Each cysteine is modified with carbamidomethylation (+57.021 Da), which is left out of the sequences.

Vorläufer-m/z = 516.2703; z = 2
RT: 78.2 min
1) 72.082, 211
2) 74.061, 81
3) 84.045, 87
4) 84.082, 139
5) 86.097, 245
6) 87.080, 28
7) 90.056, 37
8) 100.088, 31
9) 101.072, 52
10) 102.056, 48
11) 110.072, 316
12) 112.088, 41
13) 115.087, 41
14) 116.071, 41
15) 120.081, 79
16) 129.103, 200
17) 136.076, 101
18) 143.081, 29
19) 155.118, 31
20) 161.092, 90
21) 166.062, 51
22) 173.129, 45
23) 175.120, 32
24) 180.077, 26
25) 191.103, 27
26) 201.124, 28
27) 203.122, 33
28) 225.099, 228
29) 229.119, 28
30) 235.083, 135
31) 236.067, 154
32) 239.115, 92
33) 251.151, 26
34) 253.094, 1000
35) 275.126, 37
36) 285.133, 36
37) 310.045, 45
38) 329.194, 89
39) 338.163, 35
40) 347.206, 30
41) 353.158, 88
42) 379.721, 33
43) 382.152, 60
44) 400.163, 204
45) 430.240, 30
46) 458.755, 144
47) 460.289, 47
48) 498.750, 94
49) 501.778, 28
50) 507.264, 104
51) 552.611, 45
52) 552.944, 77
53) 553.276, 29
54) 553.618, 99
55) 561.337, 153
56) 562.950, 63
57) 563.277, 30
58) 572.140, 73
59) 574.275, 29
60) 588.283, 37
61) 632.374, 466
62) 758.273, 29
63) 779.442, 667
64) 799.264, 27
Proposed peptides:
1. DHFATIRTA - very strong
PTMs: none; Calculated mass: 1030.5196 Da; Error: +6.3 ppm; Matched intensity: 62%; Cleavages seen: 8 of 8; Organism: Homo sapiens; Precursor neutral mass: 1030.526 Da; Order taken from the database: none
Fragment ions:
mz,ion
90.056,y1
191.103,y2
347.206,y3
460.289,y4
561.337,y5
632.374,y6
779.442,y7
458.755,y8++
253.094,b2
400.163,b3
329.194,y3-H2O
235.083,b2-H2O
382.152,b3-H2O
225.099,a2
507.264,p-H2O++
285.133,internal-HF
74.061,imm. T
86.097,imm. L/I
110.072,imm. H
112.088,imm. R-NH3
120.081,imm. F

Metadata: Organism of origin: Homo sapiens. Sample conditions: material: glioblastoma cell line cells. Note that fragmentation was by HCD.